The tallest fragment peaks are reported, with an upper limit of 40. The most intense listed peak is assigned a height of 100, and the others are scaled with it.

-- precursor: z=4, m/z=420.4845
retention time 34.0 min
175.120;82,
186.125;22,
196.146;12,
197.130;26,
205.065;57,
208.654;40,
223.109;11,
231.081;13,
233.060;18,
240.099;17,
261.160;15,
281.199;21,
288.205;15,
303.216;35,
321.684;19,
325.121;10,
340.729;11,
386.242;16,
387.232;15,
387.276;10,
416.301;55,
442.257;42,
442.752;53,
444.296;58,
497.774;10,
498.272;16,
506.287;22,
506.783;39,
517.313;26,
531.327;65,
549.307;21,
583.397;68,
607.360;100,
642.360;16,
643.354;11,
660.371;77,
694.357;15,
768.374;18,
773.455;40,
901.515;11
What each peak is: {"175.12": "y1", "660.37": "y5", "531.33": "y4", "416.30": "y3", "442.75": "y7-17^2+", "442.26": "y7-18^2+", "208.65": "y3^2+", "773.46": "y6", "506.78": "y8-17^2+", "303.22": "y2", "186.13": "b2", "506.29": "y8-18^2+", "549.31": "b5", "281.20": "b3-18", "321.68": "y5-18^2+", "386.24": "b4", "642.36": "y5-18", "387.23": "y6^2+", "901.52": "y7"}
Proposed sequence: GKLSYTQQLEDLKR
P(correct): 0.99
Calculated mass: 1677.9050 Da; Precursor error: +2.3 ppm; Share of listed intensity explained: 56%

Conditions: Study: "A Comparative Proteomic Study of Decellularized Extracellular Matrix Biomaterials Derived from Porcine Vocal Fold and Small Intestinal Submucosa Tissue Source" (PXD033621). Biological source: Sus scrofa. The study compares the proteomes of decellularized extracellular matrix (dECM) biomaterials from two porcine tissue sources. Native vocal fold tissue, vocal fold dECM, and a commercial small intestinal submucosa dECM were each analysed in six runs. Sample conditions: material: vocal fold; treatment: decellularized. The digesting enzyme was trypsin. These spectra were measured on Orbitrap Fusion.